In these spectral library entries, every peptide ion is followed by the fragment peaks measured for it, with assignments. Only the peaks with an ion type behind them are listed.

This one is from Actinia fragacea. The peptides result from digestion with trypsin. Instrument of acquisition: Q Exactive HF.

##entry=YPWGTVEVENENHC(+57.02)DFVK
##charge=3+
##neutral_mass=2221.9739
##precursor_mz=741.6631
129.102 / 100 y1-H2O
136.075 / 85 immonium Y
120.080 / 67 immonium F
147.112 / 64 y1
159.091 / 49 immonium W
888.892 / 35 y15(2+)
233.127 / 33 a2
110.071 / 29 immonium H
261.122 / 29 b2
130.086 / 29 y1-NH3
982.434 / 28 y16(2+) iso1
1291.528 / 19 y10
102.055 / 16 immonium E
1162.484 / 16 y9
687.305 / 13 y17(3+)
981.931 / 13 y16(2+)
668.302 / 12 y5
805.368 / 12 y6
393.247 / 12 y3
1390.590 / 11 y11
$$$$
Reliability: 0.99